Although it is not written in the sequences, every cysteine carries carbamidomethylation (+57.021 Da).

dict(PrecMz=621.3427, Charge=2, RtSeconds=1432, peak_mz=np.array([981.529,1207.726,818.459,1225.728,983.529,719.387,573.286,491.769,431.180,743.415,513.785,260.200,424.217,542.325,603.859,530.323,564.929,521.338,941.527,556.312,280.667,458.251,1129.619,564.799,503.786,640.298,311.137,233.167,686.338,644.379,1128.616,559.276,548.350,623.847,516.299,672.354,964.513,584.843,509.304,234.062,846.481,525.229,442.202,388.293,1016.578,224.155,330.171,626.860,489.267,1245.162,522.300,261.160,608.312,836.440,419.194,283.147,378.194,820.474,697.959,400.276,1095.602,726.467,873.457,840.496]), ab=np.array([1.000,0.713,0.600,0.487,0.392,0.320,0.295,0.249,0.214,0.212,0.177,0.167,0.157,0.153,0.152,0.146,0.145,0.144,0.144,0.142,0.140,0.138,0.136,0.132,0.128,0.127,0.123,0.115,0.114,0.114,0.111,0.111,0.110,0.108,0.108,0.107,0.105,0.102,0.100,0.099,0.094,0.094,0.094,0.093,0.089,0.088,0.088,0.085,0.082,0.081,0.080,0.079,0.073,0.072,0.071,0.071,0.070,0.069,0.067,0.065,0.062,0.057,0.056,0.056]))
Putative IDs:
1. LFYVDSEKLK: 99%
Formula: C59H92N12O17
Error: +0.4 ppm
Intensity explained: 32%
Observed mass: 1240.671 Da
Ions assigned: 233.167 a2, 260.200 y2, 261.160 b2, 388.293 y3, 424.217 b3, 431.180 int. VDSE, 564.799 y9++, 719.387 y6, 818.459 y7, 964.513 y8-NH3, 981.529 y8, 1128.616 y9, 1129.619 y9 iso1

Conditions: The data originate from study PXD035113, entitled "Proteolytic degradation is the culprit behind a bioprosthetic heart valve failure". Organism of origin: Homo sapiens. Digestion was done with trypsin. What were the spectra measured on? maXis.